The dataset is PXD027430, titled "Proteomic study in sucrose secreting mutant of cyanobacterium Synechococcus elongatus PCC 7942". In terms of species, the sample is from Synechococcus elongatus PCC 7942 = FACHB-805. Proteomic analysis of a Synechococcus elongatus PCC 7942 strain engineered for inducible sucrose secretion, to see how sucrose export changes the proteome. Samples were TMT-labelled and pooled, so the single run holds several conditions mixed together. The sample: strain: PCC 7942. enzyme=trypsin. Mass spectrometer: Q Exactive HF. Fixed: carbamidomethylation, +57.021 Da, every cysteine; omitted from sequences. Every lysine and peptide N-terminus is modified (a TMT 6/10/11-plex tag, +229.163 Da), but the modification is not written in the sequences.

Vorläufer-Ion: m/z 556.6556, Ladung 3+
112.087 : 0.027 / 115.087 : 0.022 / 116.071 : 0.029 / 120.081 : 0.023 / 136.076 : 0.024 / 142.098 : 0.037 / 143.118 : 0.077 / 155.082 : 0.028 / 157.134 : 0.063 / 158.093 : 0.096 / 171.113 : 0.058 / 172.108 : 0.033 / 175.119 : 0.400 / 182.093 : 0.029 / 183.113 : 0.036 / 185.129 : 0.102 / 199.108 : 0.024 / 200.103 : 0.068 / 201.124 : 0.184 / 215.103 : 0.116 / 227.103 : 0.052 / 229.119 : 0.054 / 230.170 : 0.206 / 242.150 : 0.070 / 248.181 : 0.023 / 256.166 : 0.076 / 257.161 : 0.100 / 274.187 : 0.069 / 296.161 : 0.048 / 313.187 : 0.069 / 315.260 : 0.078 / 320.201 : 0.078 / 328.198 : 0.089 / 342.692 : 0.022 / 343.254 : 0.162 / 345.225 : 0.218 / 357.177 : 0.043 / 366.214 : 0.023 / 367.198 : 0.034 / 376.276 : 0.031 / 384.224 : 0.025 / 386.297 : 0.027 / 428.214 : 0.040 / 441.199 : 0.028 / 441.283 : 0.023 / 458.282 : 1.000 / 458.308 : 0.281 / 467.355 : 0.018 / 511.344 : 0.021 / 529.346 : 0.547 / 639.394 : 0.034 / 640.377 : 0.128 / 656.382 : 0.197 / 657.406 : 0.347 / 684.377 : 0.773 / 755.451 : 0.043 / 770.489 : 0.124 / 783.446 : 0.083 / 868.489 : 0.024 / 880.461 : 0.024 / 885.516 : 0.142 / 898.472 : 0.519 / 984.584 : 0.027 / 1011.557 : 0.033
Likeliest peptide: LDPEVDLQAIAVR
Assignment confidence: confident
Runners-up: none close
Modified residues: only the fixed ones | Formula: C71[13C]4H127N18[15N]O23 | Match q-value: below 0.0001 | Neutral mass: 1666.945 Da | Residues the ladder does not order: P3-E4
Explained peaks:
112.087 → immonium R-NH3
143.118 → int. AV-CO
157.134 → int. AI-CO
158.093 → y1-NH3
171.113 → int. AV
172.108 → int. QA-CO
175.119 → y1
185.129 → int. AI
199.108 → int. PE-CO
200.103 → int. QA
201.124 → int. EV-CO
215.103 → int. VD
227.103 → int. PE
229.119 → int. EV
230.170 → tag ion
242.150 → int. LQ
256.166 → int. AIA
257.161 → y2-NH3
274.187 → y2
313.187 → int. LQA
315.260 → a1
328.198 → y3-NH3
343.254 → b1
345.225 → y3
357.177 → int. DLQ
384.224 → int. QAIA
428.214 → int. DLQA
441.199 → int. DPEV
441.283 → y4-NH3
458.282 → b2
458.308 → y4
529.346 → y5
640.377 → y6-NH3
656.382 → a4
657.406 → y6
684.377 → b4
755.451 → a5
770.489 → y7
783.446 → b5
868.489 → y8-NH3
880.461 → b6-H2O
885.516 → y8
898.472 → b6
984.584 → y9
1011.557 → b7